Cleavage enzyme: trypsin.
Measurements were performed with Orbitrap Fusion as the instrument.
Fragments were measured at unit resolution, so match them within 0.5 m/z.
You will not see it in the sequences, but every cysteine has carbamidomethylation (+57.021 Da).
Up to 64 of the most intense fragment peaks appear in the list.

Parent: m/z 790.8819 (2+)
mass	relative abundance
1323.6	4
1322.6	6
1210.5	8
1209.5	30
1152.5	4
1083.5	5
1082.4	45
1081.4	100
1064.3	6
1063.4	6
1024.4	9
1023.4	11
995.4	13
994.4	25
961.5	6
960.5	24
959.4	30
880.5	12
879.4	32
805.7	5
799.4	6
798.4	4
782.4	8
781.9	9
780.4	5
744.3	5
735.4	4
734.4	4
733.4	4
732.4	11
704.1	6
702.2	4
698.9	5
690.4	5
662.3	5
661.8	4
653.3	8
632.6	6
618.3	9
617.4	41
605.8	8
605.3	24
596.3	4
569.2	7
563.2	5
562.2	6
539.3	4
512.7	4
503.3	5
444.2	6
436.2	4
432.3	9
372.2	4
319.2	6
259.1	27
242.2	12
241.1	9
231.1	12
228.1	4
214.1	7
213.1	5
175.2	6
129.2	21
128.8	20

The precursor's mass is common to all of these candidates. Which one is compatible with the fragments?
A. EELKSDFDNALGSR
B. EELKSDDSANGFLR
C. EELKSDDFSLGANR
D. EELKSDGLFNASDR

It is A, EELKSDFDNALGSR. Matched b and y ions: 18 for A, 12 for B, 13 for C and 13 for D.

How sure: secure, 99%
Peak annotations: 1081.4 y10 | 1082.4 y10 13C | 617.4 y6 | 879.4 y8 | 1209.5 y11 | 259.1 b2 | 994.4 y9 | 605.3 y11++ | 995.4 y9 13C | 231.1 a2 | 880.5 y8 13C | 732.4 y7 | 781.9 prec-H2O++ | 618.3 y6 13C | 241.1 b2-H2O | 432.3 y4 | 1210.5 y11 13C | 569.2 b5-H2O | 1322.6 y12 | 319.2 y3 | 1063.4 y10-H2O | 175.2 y1 | 503.3 y5 | 1323.6 y12 13C | 733.4 y7 13C | 372.2 b3 | 661.8 y12++ | 702.2 b6